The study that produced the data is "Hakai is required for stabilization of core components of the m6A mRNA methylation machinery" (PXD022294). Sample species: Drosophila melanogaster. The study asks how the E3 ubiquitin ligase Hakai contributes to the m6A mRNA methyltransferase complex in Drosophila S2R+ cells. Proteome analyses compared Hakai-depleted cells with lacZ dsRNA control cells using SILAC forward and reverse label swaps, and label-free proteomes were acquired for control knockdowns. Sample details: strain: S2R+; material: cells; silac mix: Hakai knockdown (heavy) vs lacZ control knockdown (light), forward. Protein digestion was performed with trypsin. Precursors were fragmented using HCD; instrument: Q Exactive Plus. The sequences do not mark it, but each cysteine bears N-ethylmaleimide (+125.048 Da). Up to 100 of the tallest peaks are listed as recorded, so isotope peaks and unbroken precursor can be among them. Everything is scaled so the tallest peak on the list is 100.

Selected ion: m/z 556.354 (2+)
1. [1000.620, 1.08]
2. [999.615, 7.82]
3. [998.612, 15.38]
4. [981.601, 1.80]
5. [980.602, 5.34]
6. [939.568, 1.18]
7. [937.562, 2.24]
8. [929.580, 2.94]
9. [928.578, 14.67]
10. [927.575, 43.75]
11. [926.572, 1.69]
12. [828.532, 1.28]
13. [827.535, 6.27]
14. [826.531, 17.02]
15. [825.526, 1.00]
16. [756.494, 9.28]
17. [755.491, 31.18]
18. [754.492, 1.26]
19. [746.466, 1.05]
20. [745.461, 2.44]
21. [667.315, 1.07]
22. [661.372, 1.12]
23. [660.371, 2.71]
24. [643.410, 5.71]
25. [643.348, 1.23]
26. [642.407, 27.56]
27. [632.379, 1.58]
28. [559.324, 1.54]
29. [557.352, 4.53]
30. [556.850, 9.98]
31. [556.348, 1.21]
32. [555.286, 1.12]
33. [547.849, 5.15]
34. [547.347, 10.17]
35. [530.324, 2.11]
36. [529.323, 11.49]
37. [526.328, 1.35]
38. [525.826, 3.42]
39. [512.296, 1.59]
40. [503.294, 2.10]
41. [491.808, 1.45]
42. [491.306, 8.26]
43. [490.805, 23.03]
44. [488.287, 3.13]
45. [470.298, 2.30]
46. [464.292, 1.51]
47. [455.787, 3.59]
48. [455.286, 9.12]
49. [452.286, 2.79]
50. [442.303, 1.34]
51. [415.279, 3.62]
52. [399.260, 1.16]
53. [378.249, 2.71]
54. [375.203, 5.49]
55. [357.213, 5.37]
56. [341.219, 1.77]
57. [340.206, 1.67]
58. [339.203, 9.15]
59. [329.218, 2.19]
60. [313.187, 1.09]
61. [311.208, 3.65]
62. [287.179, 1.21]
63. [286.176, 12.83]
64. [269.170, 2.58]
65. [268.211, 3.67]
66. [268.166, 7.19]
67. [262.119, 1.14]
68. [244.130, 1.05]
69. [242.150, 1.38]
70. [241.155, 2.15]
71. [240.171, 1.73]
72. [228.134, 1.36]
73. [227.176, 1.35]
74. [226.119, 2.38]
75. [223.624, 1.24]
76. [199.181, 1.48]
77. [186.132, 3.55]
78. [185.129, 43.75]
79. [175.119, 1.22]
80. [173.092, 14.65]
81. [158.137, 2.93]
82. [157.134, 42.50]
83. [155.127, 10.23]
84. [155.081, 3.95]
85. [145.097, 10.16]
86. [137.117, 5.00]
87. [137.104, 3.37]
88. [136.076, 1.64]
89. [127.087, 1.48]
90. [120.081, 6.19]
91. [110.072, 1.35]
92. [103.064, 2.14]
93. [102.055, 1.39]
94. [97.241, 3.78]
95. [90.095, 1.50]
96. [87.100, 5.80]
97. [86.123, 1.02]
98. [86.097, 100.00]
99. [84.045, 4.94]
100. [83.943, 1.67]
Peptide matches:
1) IATAILNFIK(+8) - 99%
Modifications: a heavy SILAC label on K10
Elemental formula: C47[13C]6H90N10[15N]2O13
Monoisotopic mass: 1110.6892 Da
Matched intensity: 88%
Bonds covered: 9 of 9
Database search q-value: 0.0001
Protein: Protein sly1 homolog (Slh, Q24179)
Location: 389-398
Observed mass: 1110.693 Da
Annotated peaks: 86.097 immonium L/I, 185.129 b2, 927.575 y8, 157.134 a2, 755.491 y6, 642.407 y5, 490.805 y9-H2O(2+), 826.531 y7, 998.612 y9, 928.578 y8 13C, 173.092 internal AT, 286.176 b3, 529.323 y4, 155.127 y1, 547.347 p-H2O(2+), 145.097 internal AT-CO, 756.494 y6 13C, 339.203 b4-H2O, 455.286 y8-H2O(2+), 491.306 y9-H2O(2+) 13C, 999.615 y9 13C, 268.166 b3-H2O, 827.535 y7 13C, 120.081 immonium F, 87.100 immonium L/I 13C, 643.410 y5 13C, 375.203 internal LNF, 357.213 b4, 980.602 y9-H2O, 547.849 p-H2O(2+) 13C, 137.117 y1-H2O, 155.081 internal AT-H2O, 268.211 y2, 415.279 y3, 455.787 y8-H2O(2+) 13C, 186.132 b2 13C, 488.287 internal ILNF, 929.580 y8 13C2, 158.137 a2 13C, 452.286 b5-H2O, 378.249 y6(2+), 269.170 b3-H2O 13C, 226.119 internal ATA-H2O, 470.298 b5, 329.218 a4, 530.324 y4 13C, 981.601 y9-H2O 13C, 341.219 internal ILN, 340.206 b4-H2O 13C, 512.296 y4-NH3, 464.292 y8(2+), 199.181 internal IL-CO, 491.808 y9-H2O(2+) 13C2, 228.134 internal LN, 227.176 internal IL, 442.303 a5, 828.532 y7 13C2, 556.348 p(2+), 287.179 b3 13C, 939.568 b9-H2O, 399.260 internal TAIL, 262.119 internal NF, 1000.620 y9 13C2, 244.130 internal ATA